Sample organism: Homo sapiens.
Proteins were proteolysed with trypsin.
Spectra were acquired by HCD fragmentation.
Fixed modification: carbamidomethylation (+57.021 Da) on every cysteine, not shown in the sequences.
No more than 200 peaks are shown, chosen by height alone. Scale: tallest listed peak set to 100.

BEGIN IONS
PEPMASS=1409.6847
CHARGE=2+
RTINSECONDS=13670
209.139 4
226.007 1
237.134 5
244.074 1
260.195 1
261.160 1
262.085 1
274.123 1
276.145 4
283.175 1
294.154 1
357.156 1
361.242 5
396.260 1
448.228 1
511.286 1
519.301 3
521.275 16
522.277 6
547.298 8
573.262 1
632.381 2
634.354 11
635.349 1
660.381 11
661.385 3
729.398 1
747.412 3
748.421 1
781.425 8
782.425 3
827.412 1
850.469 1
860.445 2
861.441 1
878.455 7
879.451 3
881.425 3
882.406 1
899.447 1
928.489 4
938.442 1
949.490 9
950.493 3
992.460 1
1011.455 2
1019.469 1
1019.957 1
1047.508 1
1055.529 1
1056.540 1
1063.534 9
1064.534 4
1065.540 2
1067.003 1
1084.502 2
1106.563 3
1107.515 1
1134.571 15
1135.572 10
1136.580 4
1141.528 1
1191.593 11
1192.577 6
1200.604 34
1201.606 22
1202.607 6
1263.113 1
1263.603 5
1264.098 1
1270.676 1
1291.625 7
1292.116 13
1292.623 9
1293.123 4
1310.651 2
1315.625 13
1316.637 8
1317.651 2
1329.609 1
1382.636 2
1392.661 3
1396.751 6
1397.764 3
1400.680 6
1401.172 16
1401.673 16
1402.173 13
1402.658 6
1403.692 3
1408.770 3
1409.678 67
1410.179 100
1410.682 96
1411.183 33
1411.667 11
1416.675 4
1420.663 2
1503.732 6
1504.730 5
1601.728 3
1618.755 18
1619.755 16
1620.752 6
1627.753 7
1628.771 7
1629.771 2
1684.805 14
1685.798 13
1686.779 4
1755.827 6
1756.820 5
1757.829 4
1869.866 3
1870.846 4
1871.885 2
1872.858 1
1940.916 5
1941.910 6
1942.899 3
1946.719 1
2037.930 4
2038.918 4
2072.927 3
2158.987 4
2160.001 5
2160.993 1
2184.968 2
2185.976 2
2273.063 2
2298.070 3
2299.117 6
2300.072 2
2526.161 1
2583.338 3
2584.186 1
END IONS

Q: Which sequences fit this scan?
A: HVGPGVLSMANAGPNTN(+0.98)GSQFFICTIK
Assignment confidence: very strong, 99%

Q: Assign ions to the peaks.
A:
260.195  y2
361.242  y3
521.275  y4
634.354  y5
781.425  y6
928.489  y7
1056.540  y8
1200.604  y10
1315.625  y11
1416.675  y12
1627.753  y14
1684.805  y15
1755.827  y16
1869.866  y17
1940.916  y18
2158.987  y20
1263.113  y24²⁺
1291.625  y25²⁺
237.134  b2
294.154  b3
448.228  b5
547.298  b6
660.381  b7
747.412  b8
878.455  b9
949.490  b10
1063.534  b11
1134.571  b12
1191.593  b13
1503.732  b16
1618.755  b17
2037.930  b21
1019.469  b21²⁺
2298.070  b23
276.145  b3-H2O
729.398  b8-H2O
860.445  b9-H2O
1601.728  b17-NH3
1872.858  b20-H2O
1084.502  b22-NH3²⁺
209.139  a2
519.301  a6
632.381  a7
1400.680  p-H2O²⁺
1401.172  p-NH3²⁺
1409.678  p²⁺
244.074  int. CT-H2O
261.160  int. FI
262.085  int. CT
274.123  int. IC
522.277  y4+i
661.385  b7+i
748.421  b8+i
782.425  y6+i
861.441  b9-H2O+i
879.451  b9+i
950.493  b10+i
1064.534  b11+i
1065.540  b11+2i
1135.572  b12+i
1136.580  b12+2i
1201.606  y10+i
1202.607  y10+2i
1316.637  y11+i
1317.651  y11+2i
1401.673  p-NH3²⁺+i
1402.173  p-NH3²⁺+2i
1410.179  p²⁺+i
1410.682  p²⁺+2i
1411.183  p²⁺+3i
1504.730  b16+i
1619.755  b17+i
1620.752  b17+2i
1628.771  y14+i
1629.771  y14+2i
1685.798  y15+i
1756.820  y16+i
1757.829  y16+2i
1941.910  y18+i
1942.899  y18+2i
2038.918  b21+i
2160.001  y20+i
2160.993  y20+2i

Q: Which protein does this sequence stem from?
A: Peptidyl-prolyl cis-trans isomerase F, mitochondrial (PPIF, P30405), residues 134 to 160.

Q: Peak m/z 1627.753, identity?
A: Peak at m/z 1627.753, assigned y14: the last 14 residues (PNTNGSQFFICTIK), charge 1+.

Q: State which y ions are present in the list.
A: y2, y3, y4, y5, y6, y7, y8, y10, y11, y12, y14, y15, y16, y17, y18, y20, y24 and y25.

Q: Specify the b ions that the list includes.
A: b2, b3, b5, b6, b7, b8, b9, b10, b11, b12, b13, b16, b17, b21 and b23.